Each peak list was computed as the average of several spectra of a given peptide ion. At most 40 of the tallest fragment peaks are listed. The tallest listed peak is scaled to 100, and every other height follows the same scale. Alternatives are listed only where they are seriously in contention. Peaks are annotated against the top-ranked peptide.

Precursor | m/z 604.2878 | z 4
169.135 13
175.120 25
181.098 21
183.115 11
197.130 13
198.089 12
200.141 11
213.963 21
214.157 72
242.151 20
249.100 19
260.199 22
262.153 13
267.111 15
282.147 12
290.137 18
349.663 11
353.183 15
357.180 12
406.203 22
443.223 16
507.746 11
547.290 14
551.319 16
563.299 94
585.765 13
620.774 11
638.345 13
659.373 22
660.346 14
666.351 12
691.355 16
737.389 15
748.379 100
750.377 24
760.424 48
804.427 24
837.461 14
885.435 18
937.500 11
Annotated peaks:
175.120 y1
282.147 y4++
443.223 y7++
507.746 y8++
563.299 y4
691.355 y5
748.379 y6
750.377 y13++
885.435 y7
Best match: (+100.02)-LADPTAM(+15.99)VVATVDEHGQPYQR, good, 90%
Molecular formula: C103H160N28O37S
Calculated monoisotopic mass: 2413.1220 Da
Intensity explained: 36%
Protein: Pyridoxine/pyridoxamine 5'-phosphate oxidase (pdxH, P0AFI7)
Residues: 47-67
Order taken from the database: L1-V8, V9-D13, P18-Q20

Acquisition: Organism: Escherichia coli. Frag. method: HCD.